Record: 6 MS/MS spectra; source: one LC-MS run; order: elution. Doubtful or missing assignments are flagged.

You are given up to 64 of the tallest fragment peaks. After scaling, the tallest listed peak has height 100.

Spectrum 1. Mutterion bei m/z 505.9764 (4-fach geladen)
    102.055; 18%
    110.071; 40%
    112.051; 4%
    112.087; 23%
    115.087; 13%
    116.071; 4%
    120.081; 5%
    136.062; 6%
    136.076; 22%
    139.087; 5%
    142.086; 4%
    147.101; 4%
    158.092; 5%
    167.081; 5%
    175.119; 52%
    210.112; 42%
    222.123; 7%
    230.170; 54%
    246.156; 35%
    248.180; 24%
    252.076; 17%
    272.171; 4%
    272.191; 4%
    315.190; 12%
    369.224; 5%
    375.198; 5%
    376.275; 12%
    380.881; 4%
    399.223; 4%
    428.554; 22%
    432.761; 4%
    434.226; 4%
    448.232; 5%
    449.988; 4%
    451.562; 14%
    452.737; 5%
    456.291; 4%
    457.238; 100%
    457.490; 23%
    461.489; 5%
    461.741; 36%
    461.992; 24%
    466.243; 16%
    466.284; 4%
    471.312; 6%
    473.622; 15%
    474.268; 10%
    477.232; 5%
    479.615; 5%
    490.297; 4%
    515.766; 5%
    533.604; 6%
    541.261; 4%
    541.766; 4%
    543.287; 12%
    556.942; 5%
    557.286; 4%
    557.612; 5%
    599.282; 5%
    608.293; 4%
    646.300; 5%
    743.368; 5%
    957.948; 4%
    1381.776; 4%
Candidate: [+229.1629]-GWRPSS[+79.9663]REDS[+79.9663]VEAR (confidence 55%); else [+229.1629]-GWRPS[+79.9663]SREDS[+79.9663]VEAR (confidence 35%)
Species: Mus musculus
Interpreted peaks for the leading candidate:
m/z 175.119: y_1
m/z 246.156: y_2
m/z 375.198: y_3
m/z 474.268: y_4
m/z 315.190: b_3²⁺
m/z 158.092: y_1-NH3
m/z 457.238: y_4-NH3
m/z 543.287: y_5-H3PO4
m/z 102.055: imm(E)
m/z 112.087: imm(R-NH3)
m/z 230.170: cleaved tag

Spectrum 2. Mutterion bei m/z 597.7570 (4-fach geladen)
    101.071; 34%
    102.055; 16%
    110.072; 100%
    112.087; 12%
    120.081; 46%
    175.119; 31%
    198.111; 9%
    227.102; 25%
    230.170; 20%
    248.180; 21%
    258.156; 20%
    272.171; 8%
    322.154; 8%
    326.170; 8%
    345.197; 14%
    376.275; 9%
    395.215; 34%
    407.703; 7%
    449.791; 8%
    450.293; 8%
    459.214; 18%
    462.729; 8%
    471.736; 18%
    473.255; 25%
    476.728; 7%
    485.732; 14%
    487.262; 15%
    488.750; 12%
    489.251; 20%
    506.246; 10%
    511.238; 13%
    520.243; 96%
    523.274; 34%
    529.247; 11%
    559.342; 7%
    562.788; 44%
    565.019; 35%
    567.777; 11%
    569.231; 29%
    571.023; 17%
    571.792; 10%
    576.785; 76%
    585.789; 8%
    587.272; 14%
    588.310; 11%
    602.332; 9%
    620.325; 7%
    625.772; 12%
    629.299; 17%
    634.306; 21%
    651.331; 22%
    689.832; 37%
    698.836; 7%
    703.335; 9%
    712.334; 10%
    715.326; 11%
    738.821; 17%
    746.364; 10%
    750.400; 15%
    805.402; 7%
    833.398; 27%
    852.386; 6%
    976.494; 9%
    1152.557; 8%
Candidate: [+229.1629]-DQFGS[+79.9663]SHS[+79.9663]LPEVQQHM[+15.9949]R (confidence 60%); else [+229.1629]-DQFGSS[+79.9663]HS[+79.9663]LPEVQQHM[+15.9949]R (confidence 40%)
Species: Mus musculus
Interpreted peaks for the leading candidate:
m/z 175.119: y_1
m/z 322.154: y_2
m/z 459.214: y_3
m/z 587.272: y_4
m/z 715.326: y_5
m/z 407.703: y_6²⁺
m/z 345.197: b_1
m/z 473.255: b_2
m/z 620.325: b_3
m/z 258.156: y_2-CH4SO
m/z 395.215: y_3-CH4SO
m/z 523.274: y_4-CH4SO
m/z 651.331: y_5-CH4SO
m/z 750.400: y_6-CH4SO
m/z 976.494: y_8-CH4SO
m/z 746.364: b_5-H3PO4
m/z 833.398: b_6-H3PO4
m/z 485.732: b_7-H3PO4²⁺
m/z 569.231: b_8-H3PO4²⁺
m/z 625.772: b_9-H3PO4²⁺
m/z 738.821: b_11-H3PO4²⁺
m/z 852.386: b_13-H3PO4²⁺
m/z 326.170: int. PEV
m/z 101.071: imm(Q)
m/z 102.055: imm(E)
m/z 110.072: imm(H)
m/z 112.087: imm(R-NH3)
m/z 120.081: imm(F)
m/z 230.170: cleaved tag

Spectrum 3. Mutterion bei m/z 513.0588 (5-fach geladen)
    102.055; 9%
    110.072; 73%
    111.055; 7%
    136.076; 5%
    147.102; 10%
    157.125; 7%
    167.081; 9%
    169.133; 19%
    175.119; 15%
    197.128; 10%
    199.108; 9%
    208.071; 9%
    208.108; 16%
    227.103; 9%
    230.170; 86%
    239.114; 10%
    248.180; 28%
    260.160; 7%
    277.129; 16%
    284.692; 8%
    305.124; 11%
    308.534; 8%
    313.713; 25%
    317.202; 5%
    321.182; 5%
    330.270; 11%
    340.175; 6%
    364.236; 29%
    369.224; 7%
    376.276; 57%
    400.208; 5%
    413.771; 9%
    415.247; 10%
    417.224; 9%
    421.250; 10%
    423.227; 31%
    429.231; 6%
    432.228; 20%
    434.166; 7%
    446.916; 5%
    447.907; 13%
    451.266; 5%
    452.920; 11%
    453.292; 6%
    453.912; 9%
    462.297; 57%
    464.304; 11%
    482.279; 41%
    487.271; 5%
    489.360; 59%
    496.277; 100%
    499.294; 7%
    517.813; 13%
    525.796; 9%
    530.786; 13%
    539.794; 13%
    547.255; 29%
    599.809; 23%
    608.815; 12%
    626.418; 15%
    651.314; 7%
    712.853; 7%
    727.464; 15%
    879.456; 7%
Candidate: [+229.1629]-SDDSK[+229.1629]S[+79.9663]SS[+79.9663]PEPVTHLK[+229.1629] (confidence 30%); else [+229.1629]-SDDSK[+229.1629]SS[+79.9663]S[+79.9663]PEPVTHLK[+229.1629] (confidence 30%); else [+229.1629]-SDDS[+79.9663]K[+229.1629]SSS[+79.9663]PEPVTHLK[+229.1629] (confidence 25%); else [+229.1629]-SDDSK[+229.1629]S[+79.9663]S[+79.9663]SPEPVTHLK[+229.1629] (confidence 5%)
Species: Mus musculus
Interpreted peaks for the leading candidate:
m/z 376.276: y_1
m/z 489.360: y_2
m/z 626.418: y_3
m/z 313.713: y_3²⁺
m/z 727.464: y_4
m/z 364.236: y_4²⁺
m/z 413.771: y_5²⁺
m/z 462.297: y_6²⁺
m/z 308.534: y_6³⁺
m/z 317.202: b_1
m/z 432.228: b_2
m/z 547.255: b_3
m/z 496.277: b_5²⁺
m/z 453.292: y_6-H2O²⁺
m/z 517.813: y_7-H2O²⁺
m/z 487.271: b_5-H2O²⁺
m/z 530.786: b_6-H3PO4²⁺
m/z 169.133: int. PV-CO
m/z 197.128: int. PV
m/z 199.108: int. PE-CO
m/z 227.103: int. PE
m/z 239.114: int. TH
m/z 423.227: int. PEPV
m/z 451.266: int. VTHL
m/z 102.055: imm(E)
m/z 110.072: imm(H)
m/z 230.170: cleaved tag

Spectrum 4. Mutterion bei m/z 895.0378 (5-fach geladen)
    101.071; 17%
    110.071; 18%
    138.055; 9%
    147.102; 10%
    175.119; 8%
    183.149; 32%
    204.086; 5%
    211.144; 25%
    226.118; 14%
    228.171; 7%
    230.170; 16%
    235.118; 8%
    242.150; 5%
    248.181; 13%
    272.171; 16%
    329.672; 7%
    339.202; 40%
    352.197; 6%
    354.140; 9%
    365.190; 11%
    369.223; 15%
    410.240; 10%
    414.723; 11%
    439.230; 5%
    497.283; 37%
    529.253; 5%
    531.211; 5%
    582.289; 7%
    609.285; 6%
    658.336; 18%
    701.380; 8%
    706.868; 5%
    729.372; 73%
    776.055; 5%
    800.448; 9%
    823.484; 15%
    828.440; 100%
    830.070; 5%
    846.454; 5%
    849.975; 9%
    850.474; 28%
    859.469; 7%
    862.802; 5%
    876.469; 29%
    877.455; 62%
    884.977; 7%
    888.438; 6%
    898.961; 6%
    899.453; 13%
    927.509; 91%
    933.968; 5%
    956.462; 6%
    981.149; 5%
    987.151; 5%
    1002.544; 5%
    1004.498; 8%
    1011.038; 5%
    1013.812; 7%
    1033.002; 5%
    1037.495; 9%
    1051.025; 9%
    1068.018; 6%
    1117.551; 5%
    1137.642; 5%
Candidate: [+229.1629]-QENGAVVPLQAGDGEEGPAPQPHS[+79.9663]PPSTK[+229.1629]T[+79.9663]PPANGAPPR (confidence 60%); else [+229.1629]-QENGAVVPLQAGDGEEGPAPQPHS[+79.9663]PPS[+79.9663]TK[+229.1629]TPPANGAPPR (confidence 15%); else [+229.1629]-QENGAVVPLQAGDGEEGPAPQPHS[+79.9663]PPST[+79.9663]K[+229.1629]TPPANGAPPR (confidence 10%)
Species: Mus musculus
Interpreted peaks for the leading candidate:
m/z 175.119: y_1
m/z 272.171: y_2
m/z 369.223: y_3
m/z 497.283: y_5
m/z 876.469: y_9
m/z 898.961: y_15²⁺
m/z 658.336: b_4
m/z 729.372: b_5
m/z 828.440: b_6
m/z 927.509: b_7
m/z 1137.642: b_9
m/z 352.197: y_3-NH3
m/z 849.975: y_15-H3PO4²⁺
m/z 701.380: a_5
m/z 800.448: a_6
m/z 183.149: int. PL-CO
m/z 211.144: int. PL
m/z 226.118: int. PQ
m/z 235.118: int. PH
m/z 242.150: int. LQ
m/z 339.202: int. PLQ
m/z 410.240: int. PLQA
m/z 582.289: int. PLQAGD
m/z 101.071: imm(Q)
m/z 110.071: imm(H)
m/z 230.170: cleaved tag

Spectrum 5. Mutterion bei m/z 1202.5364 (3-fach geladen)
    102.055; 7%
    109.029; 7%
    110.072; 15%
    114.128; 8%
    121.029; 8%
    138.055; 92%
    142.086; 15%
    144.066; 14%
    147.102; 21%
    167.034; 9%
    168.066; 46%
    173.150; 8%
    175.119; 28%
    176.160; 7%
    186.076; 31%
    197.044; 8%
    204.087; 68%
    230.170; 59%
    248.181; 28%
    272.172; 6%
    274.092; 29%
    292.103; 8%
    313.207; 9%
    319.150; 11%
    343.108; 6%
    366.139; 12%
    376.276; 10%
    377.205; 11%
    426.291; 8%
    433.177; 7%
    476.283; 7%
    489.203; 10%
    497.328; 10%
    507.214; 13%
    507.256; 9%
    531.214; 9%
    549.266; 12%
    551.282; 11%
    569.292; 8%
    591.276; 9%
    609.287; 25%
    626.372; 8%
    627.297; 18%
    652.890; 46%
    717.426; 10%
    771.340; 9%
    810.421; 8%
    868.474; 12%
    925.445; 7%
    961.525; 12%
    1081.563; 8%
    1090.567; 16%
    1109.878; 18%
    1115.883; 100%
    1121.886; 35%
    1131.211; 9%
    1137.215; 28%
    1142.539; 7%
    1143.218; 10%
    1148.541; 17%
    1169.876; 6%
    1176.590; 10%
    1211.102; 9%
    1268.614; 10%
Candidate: [+229.1629]-M[+15.9949]LAES[+79.9663]DDS[+79.9663]GDEESVSQTDK[+229.1629]TELQSTLR (confidence 90%)
PTMs: a TMT 6/10/11-plex tag on the N-terminus, oxidation on M1, phosphorylation on S5, phosphorylation on S8 and a TMT 6/10/11-plex tag on K19 | Formula: C134[13C]8H237N35[15N]2O65P2S | Precursor error: +2.5 ppm | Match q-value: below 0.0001 | Species: Mus musculus
Interpreted peaks:
m/z 175.119: y_1
m/z 476.283: y_4
m/z 717.426: y_6
m/z 652.890: y_9²⁺
m/z 868.474: y_13²⁺
m/z 961.525: y_15²⁺
m/z 1090.567: y_17²⁺
m/z 1176.590: y_19²⁺
m/z 377.205: b_1
m/z 1081.563: y_17-H2O²⁺
m/z 1211.102: y_20-H3PO4²⁺
m/z 1268.614: y_21-H3PO4²⁺
m/z 426.291: b_2-CH4SO
m/z 497.328: b_3-CH4SO
m/z 626.372: b_4-CH4SO
m/z 1169.876: precursor-H3PO4³⁺
m/z 102.055: imm(E)
m/z 230.170: cleaved tag

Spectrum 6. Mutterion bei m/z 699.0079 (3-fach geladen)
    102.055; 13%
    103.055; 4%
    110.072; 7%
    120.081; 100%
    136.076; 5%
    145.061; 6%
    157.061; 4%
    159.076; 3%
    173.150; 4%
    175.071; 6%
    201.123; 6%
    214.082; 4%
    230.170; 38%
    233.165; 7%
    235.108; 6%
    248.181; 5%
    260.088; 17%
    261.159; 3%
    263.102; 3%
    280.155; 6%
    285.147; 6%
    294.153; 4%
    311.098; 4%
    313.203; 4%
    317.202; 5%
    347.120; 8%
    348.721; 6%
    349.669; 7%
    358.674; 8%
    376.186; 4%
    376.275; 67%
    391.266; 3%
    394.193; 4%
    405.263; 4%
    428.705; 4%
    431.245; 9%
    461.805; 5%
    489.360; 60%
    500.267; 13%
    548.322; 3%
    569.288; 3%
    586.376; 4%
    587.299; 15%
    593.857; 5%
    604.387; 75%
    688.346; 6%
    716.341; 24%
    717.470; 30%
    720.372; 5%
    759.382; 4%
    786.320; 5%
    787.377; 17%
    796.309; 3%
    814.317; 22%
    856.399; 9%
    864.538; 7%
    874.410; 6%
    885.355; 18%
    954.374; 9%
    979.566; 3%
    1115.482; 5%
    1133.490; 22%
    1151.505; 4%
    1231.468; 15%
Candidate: [+229.1629]-SNS[+79.9663]SEASSGDFLDLK[+229.1629] (confidence 95%)
PTMs: a TMT 6/10/11-plex tag on the N-terminus, phosphorylation on S3 and a TMT 6/10/11-plex tag on K15 | Formula: C80[13C]8H142N19[15N]2O35P | Precursor error: +4.5 ppm | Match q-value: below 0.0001 | Species: Mus musculus
Interpreted peaks:
m/z 376.275: y_1
m/z 489.360: y_2
m/z 604.387: y_3
m/z 717.470: y_4
m/z 864.538: y_5
m/z 979.566: y_6
m/z 317.202: b_1
m/z 431.245: b_2
m/z 814.317: b_5
m/z 885.355: b_6
m/z 1231.468: b_10
m/z 586.376: y_3-H2O
m/z 500.267: b_3-H3PO4
m/z 587.299: b_4-H3PO4
m/z 716.341: b_5-H3PO4
m/z 796.309: b_5-H2O
m/z 787.377: b_6-H3PO4
m/z 874.410: b_7-H3PO4
m/z 954.374: b_7-H2O
m/z 1133.490: b_10-H3PO4
m/z 786.320: a_5
m/z 145.061: int. SG
m/z 157.061: int. SS-H2O
m/z 159.076: int. AS
m/z 175.071: int. SS
m/z 233.165: int. FL-CO
m/z 235.108: int. DF-CO
m/z 260.088: int. SGD
m/z 261.159: int. FL
m/z 263.102: int. DF
m/z 347.120: int. SSGD
m/z 376.186: int. DFL
m/z 102.055: imm(E)
m/z 120.081: imm(F)
m/z 230.170: cleaved tag

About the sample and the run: The biological material was derived from Mus musculus. Urea lysis, trypsin digestion, TMT 6/10-plex labelling, pTyr IP plus IMAC, pSer/pThr motif IP, high-pH fractionation, Fe-NTA; nanoLC-MS/MS on Q Exactive Plus/HF-X Orbitrap, HCD. Sample conditions: method: TMT labelled, phosphopeptide enrichment, LC-MS/MS. Protease: trypsin. Fragmentation = HCD.